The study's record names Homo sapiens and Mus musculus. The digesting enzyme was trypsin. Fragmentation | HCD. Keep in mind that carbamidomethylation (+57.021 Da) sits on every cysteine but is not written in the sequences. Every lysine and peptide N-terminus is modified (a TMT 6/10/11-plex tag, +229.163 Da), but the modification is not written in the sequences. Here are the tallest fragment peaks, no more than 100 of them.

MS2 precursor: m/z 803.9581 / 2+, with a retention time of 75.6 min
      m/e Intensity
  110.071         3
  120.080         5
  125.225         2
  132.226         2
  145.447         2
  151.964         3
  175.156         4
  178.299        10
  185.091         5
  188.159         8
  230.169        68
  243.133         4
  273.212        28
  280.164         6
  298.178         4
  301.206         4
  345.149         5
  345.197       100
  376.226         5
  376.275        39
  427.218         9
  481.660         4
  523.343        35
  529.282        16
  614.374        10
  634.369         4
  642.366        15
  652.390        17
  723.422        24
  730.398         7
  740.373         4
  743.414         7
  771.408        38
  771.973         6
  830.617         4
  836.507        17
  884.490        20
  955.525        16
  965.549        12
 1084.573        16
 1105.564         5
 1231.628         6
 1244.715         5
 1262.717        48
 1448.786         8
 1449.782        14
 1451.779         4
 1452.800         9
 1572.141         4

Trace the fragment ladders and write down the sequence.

Precursor record: m/z 803.9581 | charge 2+ | neutral mass 1605.902 Da.

y-ion series, C-terminus onward, starting at 19.018 (water plus a proton):
y1 376.275: +357.257 = K(+229.16)
y2 523.343: +147.068 = F
y3 652.390: +129.047 = E
y4 723.422: +71.032 = A
y5 836.507: +113.085 = L/I
y6 965.549: +129.042 = E
y(n) 1262.717: +297.168 = unidentified residues
From the final y ion to the whole peptide (MH+): 344.19 = D with the terminal +229.16

Reading from the N-terminal end, the b series starts at a proton (1.007):
b1 345.197: +344.190 = D with the terminal +229.16
b3 529.282: +184.085 = perhaps P + S (order unknown)
b4 642.366: +113.084 = L/I
b5 771.408: +129.042 = E
b6 884.490: +113.082 = L/I
b7 955.525: +71.035 = A
b8 1084.573: +129.048 = E
b9 1231.628: +147.055 = F
The gap from the last b ion to the whole peptide (MH+, less water) is 357.27, which corresponds to K(+229.16)

The steps fix D[gap 184.085]LELAEFK, where a mass stands for residues that they leave open. Each L may be isoleucine.

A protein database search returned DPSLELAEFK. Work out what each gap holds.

184.085 Da is PS, whose residues add up to 184.085.
Whole peptide: calculated 1605.902 Da, measured 1605.902.

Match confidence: 0.99
Peak annotations:
ion	m/z
y1	376.275
y2	523.343
y3	652.390
y4	723.422
y5	836.507
y6	965.549
y9	1262.717
b1	345.197
b3	529.282
b4	642.366
b5	771.408
b6	884.490
b7	955.525
b8	1084.573
b9	1231.628
y3-H2O	634.369
y9-H2O	1244.715
a4	614.374
a5	743.414
PS internal	185.091
LE internal	243.133
PSL-H2O internal	280.164
PSL internal	298.178
PSLE internal	427.218
immonium F	120.080
tag ion	230.169